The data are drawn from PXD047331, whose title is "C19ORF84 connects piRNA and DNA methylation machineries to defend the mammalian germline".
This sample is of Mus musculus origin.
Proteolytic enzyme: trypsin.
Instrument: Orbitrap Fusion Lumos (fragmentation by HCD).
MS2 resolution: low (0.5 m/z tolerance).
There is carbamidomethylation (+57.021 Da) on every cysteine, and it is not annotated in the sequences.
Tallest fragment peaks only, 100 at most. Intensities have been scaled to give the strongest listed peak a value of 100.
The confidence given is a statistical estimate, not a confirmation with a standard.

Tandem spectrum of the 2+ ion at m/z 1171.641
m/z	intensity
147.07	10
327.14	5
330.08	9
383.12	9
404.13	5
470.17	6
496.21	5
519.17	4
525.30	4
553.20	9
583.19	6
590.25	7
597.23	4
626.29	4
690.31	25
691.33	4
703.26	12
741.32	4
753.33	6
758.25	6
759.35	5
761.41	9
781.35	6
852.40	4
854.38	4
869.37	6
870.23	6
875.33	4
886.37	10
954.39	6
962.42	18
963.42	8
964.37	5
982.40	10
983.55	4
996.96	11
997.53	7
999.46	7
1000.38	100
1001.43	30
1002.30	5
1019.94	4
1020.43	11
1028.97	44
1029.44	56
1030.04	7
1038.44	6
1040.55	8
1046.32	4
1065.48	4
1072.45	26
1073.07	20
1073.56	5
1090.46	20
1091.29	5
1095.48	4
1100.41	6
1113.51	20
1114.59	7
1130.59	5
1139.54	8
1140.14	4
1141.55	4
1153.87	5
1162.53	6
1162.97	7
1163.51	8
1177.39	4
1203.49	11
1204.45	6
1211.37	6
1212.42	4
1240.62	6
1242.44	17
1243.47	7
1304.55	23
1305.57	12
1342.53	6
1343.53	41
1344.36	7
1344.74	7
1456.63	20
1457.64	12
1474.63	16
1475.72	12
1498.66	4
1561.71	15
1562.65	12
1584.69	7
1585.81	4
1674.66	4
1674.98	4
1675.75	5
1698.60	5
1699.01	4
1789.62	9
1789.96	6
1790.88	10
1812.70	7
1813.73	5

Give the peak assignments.
147.07 y_1
690.31 y_6
761.41 y_7
875.33 y_8
962.42 y_9
1090.46 y_10
1203.49 y_11
1304.55 y_12
1474.63 y_14
1561.71 y_15
1789.96 y_17
1029.44 y_20++
383.12 b_4
553.20 b_6
781.35 b_8
1038.44 b_11
1139.54 b_12
1456.63 y_14-H2O
886.37 y_17-H2O++
1020.43 b_11-H2O
525.30 a_6
753.33 a_8
1072.45 y_10-H2O or y_21++
1162.53 prec-H2O++
1163.51 prec-NH3++
691.33 y_6 isotope
963.42 y_9 isotope
1091.29 y_10 isotope
1204.45 y_11 isotope
1305.57 y_12 isotope
1475.72 y_14 isotope
1562.65 y_15 isotope

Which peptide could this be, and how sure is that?
1. VVSPGIDLSGLTLQSNAPSM[+15.9949]LVK: 0.99